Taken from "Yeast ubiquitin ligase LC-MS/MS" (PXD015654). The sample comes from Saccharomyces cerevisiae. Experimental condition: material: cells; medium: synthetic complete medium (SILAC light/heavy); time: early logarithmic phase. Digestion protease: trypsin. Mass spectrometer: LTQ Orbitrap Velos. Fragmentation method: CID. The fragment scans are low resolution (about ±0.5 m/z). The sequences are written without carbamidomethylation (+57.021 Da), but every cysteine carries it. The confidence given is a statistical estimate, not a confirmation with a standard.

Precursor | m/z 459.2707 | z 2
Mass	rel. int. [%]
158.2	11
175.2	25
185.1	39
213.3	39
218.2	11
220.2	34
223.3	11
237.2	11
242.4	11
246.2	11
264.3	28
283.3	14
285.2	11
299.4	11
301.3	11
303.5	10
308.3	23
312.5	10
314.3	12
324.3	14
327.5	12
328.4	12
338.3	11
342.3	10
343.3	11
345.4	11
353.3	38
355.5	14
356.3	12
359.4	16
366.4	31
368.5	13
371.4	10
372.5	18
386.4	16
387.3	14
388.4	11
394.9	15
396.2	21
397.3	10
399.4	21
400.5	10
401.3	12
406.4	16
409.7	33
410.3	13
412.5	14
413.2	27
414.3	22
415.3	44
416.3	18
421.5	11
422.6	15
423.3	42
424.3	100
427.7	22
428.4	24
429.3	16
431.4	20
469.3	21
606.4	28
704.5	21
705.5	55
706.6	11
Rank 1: VLVHMGQK[+6.0201]
P(correct): 0.98
Competing matches: none
Molecular formula: C34[13C]6H70N12O10S; Theoretical neutral mass: 916.5260 Da; Precursor error: +0.9 ppm; Backbone bonds with an ion: 5 of 7; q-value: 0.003; Protein: Ribosome assembly protein SQT1 (SQT1, P35184); Protein positions: 133-140; Observed mass: 916.527 Da
Labelled peaks: 185.1 -> a2; 213.3 -> b2; 312.5 -> b3; 338.3 -> y3; 353.3 -> y6^2; 409.7 -> y7^2; 431.4 -> b4-H2O; 469.3 -> y4; 606.4 -> y5; 705.5 -> y6; 706.6 -> y6 13C